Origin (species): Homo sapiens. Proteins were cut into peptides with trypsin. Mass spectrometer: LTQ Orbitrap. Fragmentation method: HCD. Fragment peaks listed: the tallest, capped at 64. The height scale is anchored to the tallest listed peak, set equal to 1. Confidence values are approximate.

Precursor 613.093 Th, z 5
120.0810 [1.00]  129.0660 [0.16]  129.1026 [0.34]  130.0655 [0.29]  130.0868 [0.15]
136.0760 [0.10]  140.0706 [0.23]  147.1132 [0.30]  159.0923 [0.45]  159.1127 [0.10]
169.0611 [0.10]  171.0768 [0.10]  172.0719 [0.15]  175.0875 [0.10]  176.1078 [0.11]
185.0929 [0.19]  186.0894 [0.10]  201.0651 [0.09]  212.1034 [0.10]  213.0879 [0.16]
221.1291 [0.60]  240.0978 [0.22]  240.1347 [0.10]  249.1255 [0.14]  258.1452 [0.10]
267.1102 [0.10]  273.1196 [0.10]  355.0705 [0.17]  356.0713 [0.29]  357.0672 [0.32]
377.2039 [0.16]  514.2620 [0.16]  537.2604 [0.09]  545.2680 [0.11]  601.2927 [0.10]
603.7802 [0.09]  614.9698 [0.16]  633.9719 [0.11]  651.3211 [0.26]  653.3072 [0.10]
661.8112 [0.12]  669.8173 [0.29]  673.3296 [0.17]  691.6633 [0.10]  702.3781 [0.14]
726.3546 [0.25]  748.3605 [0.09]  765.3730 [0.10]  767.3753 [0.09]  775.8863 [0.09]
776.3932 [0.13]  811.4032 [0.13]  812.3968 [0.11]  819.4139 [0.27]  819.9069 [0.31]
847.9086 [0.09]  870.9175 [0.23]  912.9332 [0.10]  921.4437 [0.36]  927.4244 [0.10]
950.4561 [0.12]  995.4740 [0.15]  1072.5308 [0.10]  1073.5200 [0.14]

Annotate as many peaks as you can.
147.11 (y1) | 377.20 (y3) | 514.26 (y4) | 651.32 (y5) | 765.37 (y6) | 1072.53 (y9) | 601.29 (y10(2+)) | 669.82 (y11(2+)) | 726.35 (y12(2+)) | 775.89 (y13(2+)) | 819.41 (y14(2+)) | 870.92 (y15(2+)) | 921.44 (y16(2+)) | 258.15 (b2) | 545.27 (b4) | 673.33 (b5) | 1073.52 (b9) | 537.26 (b9(2+)) | 995.47 (b17(2+)) | 129.10 (y1-H2O) | 130.09 (y1-NH3) | 249.13 (y4-NH3(2+)) | 767.38 (y13-NH3(2+)) | 912.93 (y16-NH3(2+)) | 240.13 (b2-H2O) | 172.07 (int GN) | 186.09 (int QG) | 267.11 (int HE) | 273.12 (int GNT) | 120.08 (immonium F) | 159.09 (immonium W) | 776.39 (y13(2+) iso1)

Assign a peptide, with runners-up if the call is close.
KETWQQGNTFTCSVLHEGLHNHHTEK
Posterior probability: 0.99

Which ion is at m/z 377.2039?
m/z 377.2039 = y3; the last 3 residues (TEK), charge 1+.

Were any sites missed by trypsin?
Missed cleavage count: 1; located after K1.

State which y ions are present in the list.
y1, y3, y4, y5, y6, y9, y10, y11, y12, y13, y14, y15 and y16.